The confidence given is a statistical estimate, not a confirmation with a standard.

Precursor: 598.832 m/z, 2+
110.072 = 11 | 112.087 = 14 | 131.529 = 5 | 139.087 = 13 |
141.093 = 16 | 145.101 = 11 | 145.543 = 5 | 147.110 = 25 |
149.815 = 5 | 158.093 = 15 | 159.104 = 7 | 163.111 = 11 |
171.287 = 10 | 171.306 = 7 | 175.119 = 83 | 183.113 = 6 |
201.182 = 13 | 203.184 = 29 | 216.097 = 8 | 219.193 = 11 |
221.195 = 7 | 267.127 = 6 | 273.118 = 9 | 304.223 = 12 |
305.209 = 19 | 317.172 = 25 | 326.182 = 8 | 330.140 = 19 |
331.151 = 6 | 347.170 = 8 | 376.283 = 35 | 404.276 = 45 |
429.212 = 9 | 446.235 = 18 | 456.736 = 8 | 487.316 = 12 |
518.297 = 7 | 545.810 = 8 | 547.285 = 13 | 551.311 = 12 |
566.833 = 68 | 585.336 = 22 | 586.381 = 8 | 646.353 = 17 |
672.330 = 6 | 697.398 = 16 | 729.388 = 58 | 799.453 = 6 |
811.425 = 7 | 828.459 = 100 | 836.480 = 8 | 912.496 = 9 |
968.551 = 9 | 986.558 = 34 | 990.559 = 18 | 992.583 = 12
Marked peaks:
- 175.119: y1 +R
- 347.170: y3 +GD
- 446.235: y4 +V
- 547.285: y5 +T
- 646.353: y6 +V
- 404.276: b1 +(+304.21)-V
- 551.311: b2 +M(+15.99)
- 158.093: y1-NH3
- 273.118: y2-NH3
- 330.140: y3-NH3
- 429.212: y4-NH3
- 729.388: y7-CH4SO
- 487.316: b2-CH4SO
- 376.283: a1
- 566.833: prec-CH4SO^2
- 112.087: imm. R-NH3
First choice: (+304.21)-VM(+15.99)VTVGDR [confident, 99%]
PTMs: an iTRAQ 8-plex tag on the N-terminus and oxidation on M2 | Explained intensity: 44% | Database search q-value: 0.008 | Source protein: Nucleoporin 210 (NUP210, A0A452F5S9) | Protein's organism: Capra hircus | Measured neutral mass: 1195.649 Da

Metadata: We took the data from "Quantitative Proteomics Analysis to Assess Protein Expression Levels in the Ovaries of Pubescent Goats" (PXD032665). Sample species: Capra hircus. The study compares ovarian protein abundance between prepubertal and pubertal goats of an indigenous breed to find proteins linked to puberty onset. Left ovaries from three prepubertal and three pubertal goats were labelled with iTRAQ, pooled and analysed together by LC-MS/MS. Recorded for this sample: strain: Anhui white goat; material: ovary; itraq mix: prepubertal and pubertal ovaries. Proteins were digested with trypsin. The experiment used Q Exactive HF as its mass spectrometer.